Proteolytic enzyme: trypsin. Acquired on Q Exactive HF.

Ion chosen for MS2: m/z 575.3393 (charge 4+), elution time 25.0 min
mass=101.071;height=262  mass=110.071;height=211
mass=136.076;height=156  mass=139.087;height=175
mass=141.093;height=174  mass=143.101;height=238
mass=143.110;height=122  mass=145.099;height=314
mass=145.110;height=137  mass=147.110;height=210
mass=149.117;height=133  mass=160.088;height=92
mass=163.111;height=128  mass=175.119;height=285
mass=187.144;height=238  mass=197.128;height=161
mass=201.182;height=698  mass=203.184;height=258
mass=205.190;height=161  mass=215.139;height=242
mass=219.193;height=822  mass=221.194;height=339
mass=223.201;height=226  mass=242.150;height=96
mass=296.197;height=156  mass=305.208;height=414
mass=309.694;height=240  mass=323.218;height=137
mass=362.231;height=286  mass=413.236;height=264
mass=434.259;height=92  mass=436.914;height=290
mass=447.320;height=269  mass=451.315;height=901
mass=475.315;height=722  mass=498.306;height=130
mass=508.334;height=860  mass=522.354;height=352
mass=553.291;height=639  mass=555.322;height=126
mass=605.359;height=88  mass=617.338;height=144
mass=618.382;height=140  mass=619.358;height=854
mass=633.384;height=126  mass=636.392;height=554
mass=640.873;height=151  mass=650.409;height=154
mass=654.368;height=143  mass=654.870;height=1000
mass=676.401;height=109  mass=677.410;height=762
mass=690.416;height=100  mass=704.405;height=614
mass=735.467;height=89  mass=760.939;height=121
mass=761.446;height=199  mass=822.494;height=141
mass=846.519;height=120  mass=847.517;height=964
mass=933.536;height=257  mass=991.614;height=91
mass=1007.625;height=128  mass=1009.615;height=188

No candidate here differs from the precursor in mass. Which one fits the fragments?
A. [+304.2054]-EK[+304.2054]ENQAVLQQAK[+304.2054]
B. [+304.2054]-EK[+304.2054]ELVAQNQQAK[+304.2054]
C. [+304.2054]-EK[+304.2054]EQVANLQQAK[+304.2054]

Candidate A. Matched b and y ions stand at 10 for A, 6 for B and 7 for C.

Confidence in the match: 99%
Assignments: b6^2 = 654.870 | y1 = 451.315 | b5^2 = 619.358 | b7^2 = 704.405 | y2 = 522.354 | imm(Q) = 101.071 | y4-NH3 = 761.446 | y3 = 650.409 | b3^2 = 498.306 | b4^2 = 555.322 | y3-NH3 = 633.384 | b8^2 = 760.939 | b1 = 434.259